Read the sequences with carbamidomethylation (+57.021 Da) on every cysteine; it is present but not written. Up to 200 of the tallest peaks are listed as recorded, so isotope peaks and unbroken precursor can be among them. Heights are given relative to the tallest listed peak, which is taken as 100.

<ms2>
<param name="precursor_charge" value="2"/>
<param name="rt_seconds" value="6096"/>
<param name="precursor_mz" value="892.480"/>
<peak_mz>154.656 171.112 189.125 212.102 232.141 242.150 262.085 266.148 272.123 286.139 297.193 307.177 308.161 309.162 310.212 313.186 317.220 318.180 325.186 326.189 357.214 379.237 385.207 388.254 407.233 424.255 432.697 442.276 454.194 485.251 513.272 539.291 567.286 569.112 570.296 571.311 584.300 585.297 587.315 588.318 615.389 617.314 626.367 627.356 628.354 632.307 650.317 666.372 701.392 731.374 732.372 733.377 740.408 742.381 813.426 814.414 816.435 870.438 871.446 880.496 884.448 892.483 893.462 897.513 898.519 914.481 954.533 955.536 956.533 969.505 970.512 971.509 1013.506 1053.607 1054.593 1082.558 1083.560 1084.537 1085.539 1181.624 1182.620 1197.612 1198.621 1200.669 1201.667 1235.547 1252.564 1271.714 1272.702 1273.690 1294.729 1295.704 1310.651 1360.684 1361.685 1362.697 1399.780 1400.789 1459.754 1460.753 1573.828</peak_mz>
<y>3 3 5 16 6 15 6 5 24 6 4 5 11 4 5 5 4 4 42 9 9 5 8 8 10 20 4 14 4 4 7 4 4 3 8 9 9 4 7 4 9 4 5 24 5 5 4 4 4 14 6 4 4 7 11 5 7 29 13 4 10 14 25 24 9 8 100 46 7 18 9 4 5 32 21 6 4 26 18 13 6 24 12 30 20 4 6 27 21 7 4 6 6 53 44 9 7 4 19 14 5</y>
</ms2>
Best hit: VGDLQAFVGPNAGGIAGLK (high)
Mods: none; Matched intensity: 42%; Cleavages seen: 10 of 18; Measured neutral mass: 1782.945 Da; Order taken from the database: V1-D3, P10-A12, G13-I15, G17-K19
Labelled peaks: {"242.150": "internal-GIA", "272.123": "b3", "286.139": "internal-GDL", "313.186": "internal-LQA", "317.220": "y3", "318.180": "internal-AFV", "357.214": "a4", "385.207": "b4", "388.254": "y4", "513.272": "b5", "567.286": "b6-NH3", "584.300": "b6", "615.389": "y7", "731.374": "b7", "732.372": "b7+i", "733.377": "b7+2i", "813.426": "b8-NH3", "870.438": "b9-NH3", "871.446": "b9-NH3+i", "880.496": "y10-NH3", "892.483": "precursor^2", "897.513": "y10", "898.519": "y10+i", "954.533": "y11", "955.536": "y11+i", "956.533": "y11+2i", "1053.607": "y12", "1200.669": "y13", "1201.667": "y13+i", "1271.714": "y14", "1399.780": "y15", "1400.789": "y15+i"}

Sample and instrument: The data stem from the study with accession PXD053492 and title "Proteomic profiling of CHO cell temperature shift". organism=Cricetulus griseus. Sample conditions: strain: CHO-K1 (monoclonal antibody producing); material: cells; medium: SFM-II; treatment: 37 °C (no shift). Digestion: trypsin. The fragmentation method was HCD, and the measurements were made on Orbitrap Eclipse.